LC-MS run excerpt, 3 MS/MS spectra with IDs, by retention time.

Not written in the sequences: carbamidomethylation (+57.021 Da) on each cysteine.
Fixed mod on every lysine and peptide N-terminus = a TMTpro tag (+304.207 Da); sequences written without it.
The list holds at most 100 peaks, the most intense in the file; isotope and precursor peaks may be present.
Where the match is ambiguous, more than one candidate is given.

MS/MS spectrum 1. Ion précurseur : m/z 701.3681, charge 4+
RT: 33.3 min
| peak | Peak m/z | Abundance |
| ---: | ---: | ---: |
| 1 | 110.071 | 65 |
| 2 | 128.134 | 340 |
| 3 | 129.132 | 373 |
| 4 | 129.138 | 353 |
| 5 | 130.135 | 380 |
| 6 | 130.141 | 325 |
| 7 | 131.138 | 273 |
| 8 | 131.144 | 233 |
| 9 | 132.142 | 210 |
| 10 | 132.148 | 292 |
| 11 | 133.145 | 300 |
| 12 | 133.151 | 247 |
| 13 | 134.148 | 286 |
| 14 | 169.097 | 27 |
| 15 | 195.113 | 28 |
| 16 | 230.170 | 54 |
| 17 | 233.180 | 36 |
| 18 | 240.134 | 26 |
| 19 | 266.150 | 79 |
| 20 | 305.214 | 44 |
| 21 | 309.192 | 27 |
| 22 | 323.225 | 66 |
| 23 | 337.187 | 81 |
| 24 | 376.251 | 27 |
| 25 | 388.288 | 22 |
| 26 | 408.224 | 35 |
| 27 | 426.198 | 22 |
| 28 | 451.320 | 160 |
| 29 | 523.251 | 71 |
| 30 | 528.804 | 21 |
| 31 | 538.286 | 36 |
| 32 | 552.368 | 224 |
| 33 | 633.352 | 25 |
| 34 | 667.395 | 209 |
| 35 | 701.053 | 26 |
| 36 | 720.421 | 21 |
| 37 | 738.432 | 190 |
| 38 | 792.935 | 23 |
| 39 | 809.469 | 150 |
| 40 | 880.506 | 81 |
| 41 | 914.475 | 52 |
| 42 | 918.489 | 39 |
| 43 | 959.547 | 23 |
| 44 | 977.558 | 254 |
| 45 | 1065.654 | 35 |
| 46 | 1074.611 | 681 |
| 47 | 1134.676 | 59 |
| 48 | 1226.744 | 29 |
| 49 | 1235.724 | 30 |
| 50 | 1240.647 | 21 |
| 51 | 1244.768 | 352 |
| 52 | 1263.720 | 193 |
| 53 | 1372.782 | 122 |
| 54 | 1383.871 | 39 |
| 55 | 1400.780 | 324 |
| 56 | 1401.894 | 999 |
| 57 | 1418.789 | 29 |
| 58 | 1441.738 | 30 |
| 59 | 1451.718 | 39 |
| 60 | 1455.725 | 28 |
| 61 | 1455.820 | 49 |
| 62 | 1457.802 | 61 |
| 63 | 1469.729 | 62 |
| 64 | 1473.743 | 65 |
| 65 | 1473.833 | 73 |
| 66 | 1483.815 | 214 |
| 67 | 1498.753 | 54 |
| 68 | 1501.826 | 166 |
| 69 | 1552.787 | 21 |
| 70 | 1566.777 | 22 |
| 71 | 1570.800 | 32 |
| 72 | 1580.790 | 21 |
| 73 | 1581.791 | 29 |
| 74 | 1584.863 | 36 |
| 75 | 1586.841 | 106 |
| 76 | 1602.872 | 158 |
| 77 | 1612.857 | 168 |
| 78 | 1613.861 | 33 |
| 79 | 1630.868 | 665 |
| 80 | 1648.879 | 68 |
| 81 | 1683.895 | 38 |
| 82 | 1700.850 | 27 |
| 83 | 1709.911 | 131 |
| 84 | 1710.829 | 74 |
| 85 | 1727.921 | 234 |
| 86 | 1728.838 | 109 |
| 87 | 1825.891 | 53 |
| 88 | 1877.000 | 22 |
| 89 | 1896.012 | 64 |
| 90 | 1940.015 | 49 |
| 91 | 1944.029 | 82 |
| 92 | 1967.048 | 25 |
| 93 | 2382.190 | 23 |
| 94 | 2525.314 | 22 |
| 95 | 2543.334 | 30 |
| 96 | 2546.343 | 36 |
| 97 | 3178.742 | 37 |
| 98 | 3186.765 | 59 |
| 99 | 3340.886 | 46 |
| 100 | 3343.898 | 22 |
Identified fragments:
m/z 110.07: Imm-H
m/z 128.13: tag reporter
m/z 129.13: tag reporter
m/z 129.14: tag reporter
m/z 130.14: tag reporter
m/z 130.14: tag reporter
m/z 131.14: tag reporter
m/z 131.14: tag reporter
m/z 132.14: tag reporter
m/z 132.15: tag reporter
m/z 133.15: tag reporter
m/z 133.15: tag reporter
m/z 134.15: tag reporter
m/z 169.10: internal PA
m/z 195.11: internal PP
m/z 240.13: internal PAA
m/z 266.15: internal PPA
m/z 305.21: tag ion
m/z 337.19: internal PPAA
m/z 376.25: b1
m/z 408.22: internal PPAAA
m/z 426.20: internal PAAAD
m/z 451.32: y1
m/z 523.25: internal PPAAAD
m/z 528.80: y8-H2O²⁺
m/z 552.37: y2
m/z 633.35: b3
m/z 667.40: y3
m/z 720.42: y4-H2O
m/z 738.43: y4
m/z 809.47: y5
m/z 880.51: y6
m/z 959.55: y7-H2O
m/z 977.56: y7
m/z 1065.65: b4
m/z 1074.61: y8
m/z 1134.68: b5-H3PO4
m/z 1263.72: b6-H3PO4
m/z 1400.78: b7-H3PO4
m/z 1498.75: b7
m/z 1501.83: b8-H3PO4
m/z 1552.79: y12-H2O
m/z 1570.80: y12
m/z 1581.79: b8-H2O
m/z 1630.87: b9-H3PO4
m/z 1700.85: a9
m/z 1710.83: b9-H2O
m/z 1727.92: b10-H3PO4
m/z 1728.84: b9
m/z 1825.89: b10
m/z 1896.01: b12-H3PO4
m/z 1967.05: b13-H3PO4
Proposed peptide: AQEKS[Phospho]EHTEPPAAADTK
Est. probability: 95%

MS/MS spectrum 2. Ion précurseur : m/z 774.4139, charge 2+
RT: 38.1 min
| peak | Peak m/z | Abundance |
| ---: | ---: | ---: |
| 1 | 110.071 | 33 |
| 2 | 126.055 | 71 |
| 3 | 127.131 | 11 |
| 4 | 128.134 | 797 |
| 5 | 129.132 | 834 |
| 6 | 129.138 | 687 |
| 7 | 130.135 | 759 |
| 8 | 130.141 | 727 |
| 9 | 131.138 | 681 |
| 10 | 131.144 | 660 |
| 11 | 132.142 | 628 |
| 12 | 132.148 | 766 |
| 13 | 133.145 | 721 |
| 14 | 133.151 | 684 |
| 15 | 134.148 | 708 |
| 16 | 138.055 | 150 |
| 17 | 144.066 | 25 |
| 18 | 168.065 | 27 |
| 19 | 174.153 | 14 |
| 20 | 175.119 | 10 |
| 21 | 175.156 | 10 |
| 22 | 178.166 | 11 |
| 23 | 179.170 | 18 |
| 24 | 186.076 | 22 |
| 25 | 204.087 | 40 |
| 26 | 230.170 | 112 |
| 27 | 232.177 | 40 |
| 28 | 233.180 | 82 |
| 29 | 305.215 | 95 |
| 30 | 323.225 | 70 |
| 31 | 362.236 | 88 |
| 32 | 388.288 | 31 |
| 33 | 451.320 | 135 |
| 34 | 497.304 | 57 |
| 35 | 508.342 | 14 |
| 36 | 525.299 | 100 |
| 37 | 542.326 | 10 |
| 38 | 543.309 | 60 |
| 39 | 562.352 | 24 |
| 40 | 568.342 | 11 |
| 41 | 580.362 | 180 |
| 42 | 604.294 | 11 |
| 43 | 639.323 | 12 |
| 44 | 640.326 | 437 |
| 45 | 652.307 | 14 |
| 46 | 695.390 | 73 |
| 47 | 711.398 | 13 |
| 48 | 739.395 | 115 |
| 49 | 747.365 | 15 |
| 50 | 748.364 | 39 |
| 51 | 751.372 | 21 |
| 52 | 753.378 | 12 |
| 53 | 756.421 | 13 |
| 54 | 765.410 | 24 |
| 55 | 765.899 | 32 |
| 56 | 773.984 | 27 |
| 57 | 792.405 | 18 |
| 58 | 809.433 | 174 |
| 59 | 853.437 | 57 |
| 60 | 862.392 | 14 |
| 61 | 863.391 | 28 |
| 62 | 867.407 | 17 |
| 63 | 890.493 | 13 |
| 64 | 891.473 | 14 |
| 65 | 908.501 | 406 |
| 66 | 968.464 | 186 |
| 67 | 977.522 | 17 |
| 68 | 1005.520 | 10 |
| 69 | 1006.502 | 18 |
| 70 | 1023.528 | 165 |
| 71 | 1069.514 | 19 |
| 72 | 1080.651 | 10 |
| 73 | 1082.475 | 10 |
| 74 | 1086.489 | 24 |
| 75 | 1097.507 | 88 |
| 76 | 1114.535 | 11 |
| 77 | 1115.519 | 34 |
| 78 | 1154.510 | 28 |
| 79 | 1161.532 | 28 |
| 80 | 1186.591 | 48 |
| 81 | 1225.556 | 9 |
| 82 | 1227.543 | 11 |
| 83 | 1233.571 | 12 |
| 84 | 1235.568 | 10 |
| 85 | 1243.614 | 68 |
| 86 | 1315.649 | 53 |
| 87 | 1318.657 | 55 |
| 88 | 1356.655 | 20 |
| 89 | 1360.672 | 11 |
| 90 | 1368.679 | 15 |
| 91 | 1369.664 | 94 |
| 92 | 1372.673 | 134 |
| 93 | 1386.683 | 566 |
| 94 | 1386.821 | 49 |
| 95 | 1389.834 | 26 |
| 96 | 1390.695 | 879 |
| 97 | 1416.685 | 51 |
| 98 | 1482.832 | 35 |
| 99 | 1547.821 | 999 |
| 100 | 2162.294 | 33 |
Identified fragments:
m/z 127.13: tag reporter
m/z 128.13: tag reporter
m/z 129.13: tag reporter
m/z 129.14: tag reporter
m/z 130.14: tag reporter
m/z 130.14: tag reporter
m/z 131.14: tag reporter
m/z 131.14: tag reporter
m/z 132.14: tag reporter
m/z 132.15: tag reporter
m/z 133.15: tag reporter
m/z 133.15: tag reporter
m/z 134.15: tag reporter
m/z 305.22: tag ion
m/z 362.24: b1
m/z 451.32: y1
m/z 497.30: a2
m/z 525.30: b2
m/z 562.35: y2-H2O
m/z 580.36: y2
m/z 640.33: b3
m/z 695.39: y3
m/z 711.40: a4
m/z 739.40: b4
m/z 765.41: precursor-H2O²⁺
m/z 765.90: precursor-NH3²⁺
m/z 792.41: y4-NH3
m/z 809.43: y4
m/z 853.44: b5
m/z 890.49: y5-H2O
m/z 891.47: y5-NH3
m/z 908.50: y5
m/z 968.46: b6
m/z 1005.52: y6-H2O
m/z 1006.50: y6-NH3
m/z 1023.53: y6
m/z 1069.51: a7
m/z 1097.51: b7
m/z 1186.59: y7
m/z 1547.82: precursor
Proposed peptide: GYN[Deamidated]VNDEK
Est. probability: 99%

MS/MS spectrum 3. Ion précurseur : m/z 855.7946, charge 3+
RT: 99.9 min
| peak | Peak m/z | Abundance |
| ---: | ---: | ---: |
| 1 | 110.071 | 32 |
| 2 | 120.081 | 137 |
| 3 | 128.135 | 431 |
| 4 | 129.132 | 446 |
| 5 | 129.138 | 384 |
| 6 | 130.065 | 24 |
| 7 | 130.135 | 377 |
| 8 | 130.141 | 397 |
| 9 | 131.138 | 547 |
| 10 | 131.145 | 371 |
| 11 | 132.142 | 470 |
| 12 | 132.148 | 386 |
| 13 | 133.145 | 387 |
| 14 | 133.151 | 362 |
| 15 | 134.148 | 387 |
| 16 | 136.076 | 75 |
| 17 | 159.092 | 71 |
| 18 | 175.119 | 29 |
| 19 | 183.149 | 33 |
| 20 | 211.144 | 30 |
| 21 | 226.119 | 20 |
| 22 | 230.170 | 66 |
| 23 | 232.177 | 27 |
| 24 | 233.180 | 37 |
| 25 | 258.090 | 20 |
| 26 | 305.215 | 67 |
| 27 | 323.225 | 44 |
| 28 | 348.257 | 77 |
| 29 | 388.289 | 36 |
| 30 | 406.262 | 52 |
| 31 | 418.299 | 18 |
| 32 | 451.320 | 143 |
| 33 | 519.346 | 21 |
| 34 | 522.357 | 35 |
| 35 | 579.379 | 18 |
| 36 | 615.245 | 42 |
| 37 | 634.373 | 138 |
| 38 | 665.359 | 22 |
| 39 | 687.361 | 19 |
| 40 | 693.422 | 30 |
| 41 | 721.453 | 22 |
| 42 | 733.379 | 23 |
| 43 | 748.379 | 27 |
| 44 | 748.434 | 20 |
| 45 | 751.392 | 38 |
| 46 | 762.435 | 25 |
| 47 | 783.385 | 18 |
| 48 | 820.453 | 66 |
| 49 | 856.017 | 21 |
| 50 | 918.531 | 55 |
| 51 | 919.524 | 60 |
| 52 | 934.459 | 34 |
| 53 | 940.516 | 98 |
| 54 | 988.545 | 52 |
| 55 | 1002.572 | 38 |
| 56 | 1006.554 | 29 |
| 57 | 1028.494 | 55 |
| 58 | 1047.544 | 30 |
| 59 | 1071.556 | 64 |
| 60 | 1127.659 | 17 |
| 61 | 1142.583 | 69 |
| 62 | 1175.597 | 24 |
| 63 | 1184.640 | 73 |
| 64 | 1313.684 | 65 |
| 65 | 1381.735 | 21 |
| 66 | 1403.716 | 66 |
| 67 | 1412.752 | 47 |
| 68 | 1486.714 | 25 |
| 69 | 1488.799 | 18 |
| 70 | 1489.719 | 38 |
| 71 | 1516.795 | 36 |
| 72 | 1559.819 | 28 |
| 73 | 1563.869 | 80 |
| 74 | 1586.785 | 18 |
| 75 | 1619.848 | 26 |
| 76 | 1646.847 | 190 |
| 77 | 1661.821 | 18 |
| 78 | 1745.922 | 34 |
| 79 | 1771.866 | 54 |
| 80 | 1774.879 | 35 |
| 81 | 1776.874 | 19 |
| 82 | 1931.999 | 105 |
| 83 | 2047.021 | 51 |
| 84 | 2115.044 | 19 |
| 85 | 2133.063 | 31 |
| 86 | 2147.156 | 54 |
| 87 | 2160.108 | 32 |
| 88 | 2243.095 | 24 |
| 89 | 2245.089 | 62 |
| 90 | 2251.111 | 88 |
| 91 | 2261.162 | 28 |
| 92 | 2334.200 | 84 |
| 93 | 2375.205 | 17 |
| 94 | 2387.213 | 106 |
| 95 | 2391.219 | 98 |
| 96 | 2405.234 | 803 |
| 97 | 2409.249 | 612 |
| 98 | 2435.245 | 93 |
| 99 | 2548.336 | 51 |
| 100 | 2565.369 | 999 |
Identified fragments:
m/z 120.08: Imm-F
m/z 128.14: tag reporter
m/z 129.13: tag reporter
m/z 129.14: tag reporter
m/z 130.14: tag reporter
m/z 130.14: tag reporter
m/z 131.14: tag reporter
m/z 131.15: tag reporter
m/z 132.14: tag reporter
m/z 132.15: tag reporter
m/z 133.15: tag reporter
m/z 133.15: tag reporter
m/z 134.15: tag reporter
m/z 159.09: Imm-W
m/z 305.22: tag ion
m/z 406.26: b1
m/z 451.32: y1
m/z 519.35: b2
m/z 579.38: y2
m/z 634.37: b3
m/z 693.42: y3
m/z 820.45: b4
m/z 918.53: y5
m/z 919.52: b5
m/z 988.55: b6-H2O
m/z 1006.55: b6
m/z 1071.56: y15-H2O²⁺
m/z 1313.68: y8
m/z 1403.72: b9
m/z 1412.75: y9
m/z 1488.80: a10
m/z 1516.80: b10
m/z 1559.82: y10
m/z 1646.85: y11
m/z 1745.92: y12
m/z 1932.00: y13
m/z 2047.02: y14
m/z 2115.04: b15
m/z 2160.11: y15
m/z 2565.37: precursor
Proposed peptide: TIDWVSFVEIMPQNQK and a sodium ion in place of a proton (+21.982 Da), position not fixed by the fragments
Est. probability: 90%

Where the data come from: The sample was taken from Rattus norvegicus. The sample: material: hippocampus; time: aged (70 weeks old at start); tmt mix: ethanol gavage and water gavage rats; fraction: 15. Digestion was done with trypsin. Tandem mass spectra were obtained on Q Exactive HF.